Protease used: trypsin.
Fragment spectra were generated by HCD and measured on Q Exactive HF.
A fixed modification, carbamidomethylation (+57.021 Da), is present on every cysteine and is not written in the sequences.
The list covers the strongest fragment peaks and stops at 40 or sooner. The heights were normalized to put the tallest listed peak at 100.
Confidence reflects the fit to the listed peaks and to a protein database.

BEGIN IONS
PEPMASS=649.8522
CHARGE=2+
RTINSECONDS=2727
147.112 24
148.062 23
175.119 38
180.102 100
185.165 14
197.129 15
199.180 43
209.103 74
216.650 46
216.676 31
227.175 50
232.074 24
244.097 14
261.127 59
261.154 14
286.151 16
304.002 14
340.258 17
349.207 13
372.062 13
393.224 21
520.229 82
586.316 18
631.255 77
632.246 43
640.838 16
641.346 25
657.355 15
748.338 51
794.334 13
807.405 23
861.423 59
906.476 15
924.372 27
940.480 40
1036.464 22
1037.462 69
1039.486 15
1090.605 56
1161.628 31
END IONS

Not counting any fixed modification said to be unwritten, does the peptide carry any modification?
No reportable modification.

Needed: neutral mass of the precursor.
1297.690 Da, which is the difference m/z − 1.00728 multiplied by 2.

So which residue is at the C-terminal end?
Residue: lysine (K).

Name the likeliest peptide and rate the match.
HAALVSELETTK
Confidence in the match: confident, 99%
Other possibilities: none in contention

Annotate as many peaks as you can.
147.112 = y1; 209.103 = b2; 349.207 = y3; 393.224 = b4; 640.838 = precursor-H2O(2+); 641.346 = precursor-NH3(2+); 807.405 = y7; 906.476 = y8; 1090.605 = y10; 1161.628 = y11